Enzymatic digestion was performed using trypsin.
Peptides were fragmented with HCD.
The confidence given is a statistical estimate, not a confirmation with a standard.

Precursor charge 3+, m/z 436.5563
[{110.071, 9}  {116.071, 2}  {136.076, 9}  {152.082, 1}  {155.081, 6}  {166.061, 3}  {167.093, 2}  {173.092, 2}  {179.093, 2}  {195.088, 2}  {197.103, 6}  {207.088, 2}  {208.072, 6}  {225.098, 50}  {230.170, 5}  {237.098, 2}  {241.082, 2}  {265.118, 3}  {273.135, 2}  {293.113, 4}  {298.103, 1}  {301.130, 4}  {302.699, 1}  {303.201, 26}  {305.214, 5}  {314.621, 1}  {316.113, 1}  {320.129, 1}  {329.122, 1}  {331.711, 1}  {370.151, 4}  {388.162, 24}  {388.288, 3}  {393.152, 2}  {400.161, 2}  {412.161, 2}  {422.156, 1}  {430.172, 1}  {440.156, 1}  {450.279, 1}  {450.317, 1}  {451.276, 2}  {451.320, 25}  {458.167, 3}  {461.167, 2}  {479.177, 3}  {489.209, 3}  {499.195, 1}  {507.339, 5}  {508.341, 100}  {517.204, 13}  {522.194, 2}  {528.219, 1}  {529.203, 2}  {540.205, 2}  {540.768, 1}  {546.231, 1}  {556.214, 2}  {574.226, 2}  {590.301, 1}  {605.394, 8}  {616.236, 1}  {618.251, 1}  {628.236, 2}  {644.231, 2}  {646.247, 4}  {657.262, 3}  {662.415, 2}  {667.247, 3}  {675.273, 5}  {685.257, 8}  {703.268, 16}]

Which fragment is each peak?
451.320 y1+; 508.341 y2+; 605.394 y3+; 303.201 y3++; 662.415 y4+; 331.711 y4++; 225.098 b2+; 388.162 b3+; 517.204 b4+; 646.247 b5+; 703.268 b6+; 207.088 b2-H2O+; 370.151 b3-H2O+; 499.195 b4-H2O+; 628.236 b5-H2O+; 314.621 b5-H2O++; 685.257 b6-H2O+; 197.103 a2+; 489.209 a4+; 618.251 a5+; 675.273 a6+; 155.081 GP internal; 265.118 YE-CO internal; 273.135 HY-CO internal; 293.113 YE internal; 298.103 EEG-H2O internal; 301.130 HY internal; 316.113 EEG internal; 412.161 HYE-H2O internal; 422.156 YEE internal; 430.172 HYE internal; 479.177 YEEG internal; 110.071 immonium H; 136.076 immonium Y; 305.214 tag ion

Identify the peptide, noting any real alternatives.
- SHYEEGPGK[TMTpro] (99%)